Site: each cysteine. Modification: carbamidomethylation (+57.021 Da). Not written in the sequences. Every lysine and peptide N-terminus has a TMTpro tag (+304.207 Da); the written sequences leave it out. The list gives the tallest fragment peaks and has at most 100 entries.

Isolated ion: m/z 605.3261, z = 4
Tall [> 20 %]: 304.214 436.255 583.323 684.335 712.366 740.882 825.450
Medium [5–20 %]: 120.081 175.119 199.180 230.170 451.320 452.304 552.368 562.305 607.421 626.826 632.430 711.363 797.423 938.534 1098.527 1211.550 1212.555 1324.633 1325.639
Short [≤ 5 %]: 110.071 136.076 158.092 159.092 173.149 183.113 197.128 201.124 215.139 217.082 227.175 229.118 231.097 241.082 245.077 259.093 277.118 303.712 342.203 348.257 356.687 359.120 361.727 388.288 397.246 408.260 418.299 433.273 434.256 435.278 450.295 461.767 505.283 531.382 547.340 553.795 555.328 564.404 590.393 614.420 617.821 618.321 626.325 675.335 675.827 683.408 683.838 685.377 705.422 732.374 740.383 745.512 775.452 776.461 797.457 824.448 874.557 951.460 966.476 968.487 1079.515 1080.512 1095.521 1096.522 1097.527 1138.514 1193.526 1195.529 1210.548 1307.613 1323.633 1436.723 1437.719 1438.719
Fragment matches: 175.119: y1 | 607.421: y2 | 304.214: y2(2+) | 361.727: y3(2+) | 397.246: y4(2+) | 461.767: y5(2+) | 505.283: y6(2+) | 562.305: y7(2+) | 626.826: y8(2+) | 684.335: y9(2+) | 740.882: y10(2+) | 797.423: y11(2+) | 436.255: b1 | 583.323: b2 | 712.366: b3 | 825.450: b4 | 938.534: b5 | 158.092: y1-NH3 | 590.393: y2-NH3 | 705.422: y3-NH3 | 776.461: y4-NH3 | 553.795: y7-NH3(2+) | 617.821: y8-H2O(2+) | 675.335: y9-H2O(2+) | 675.827: y9-NH3(2+) | 732.374: y10-NH3(2+) | 408.260: a1 | 555.328: a2 | 797.457: a4 | 199.180: int(IL-CO) | 201.124: int(LD-CO) | 217.082: int(SE) | 227.175: int(IL) | 229.118: int(LD) | 245.077: int(DE) | 277.118: int(FE) | 342.203: int(LLD) | 359.120: int(DEN) | 120.081: immonium F | 618.321: y8-H2O(2+) 13C
Peptide call: MFEILLDENSEADKR
ID confidence: 99%
Mods: only the fixed ones
Elemental formula: C93[13C]14H174N22[15N]4O34S
Theoretical neutral mass: 2417.2758 Da
Matched intensity: 69%
Bonds covered: 14 of 14
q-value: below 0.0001
Taxon: Homo sapiens
Precursor neutral mass: 2417.275 Da
Order not shown by the fragments: none
Probable co-eluting peptide: LITLEEEMTK (3+), giving 451.320: y1 | 531.382: b2 | 552.368: y2 | 632.430: b3 | 683.408: y3 | 745.512: b4 | 874.557: b5

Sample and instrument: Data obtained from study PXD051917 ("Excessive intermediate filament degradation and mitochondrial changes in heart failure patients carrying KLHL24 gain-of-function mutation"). Organism(s): Homo sapiens. Peptides were produced with trypsin as the protease. Acquired on Orbitrap Exploris 480 with HCD.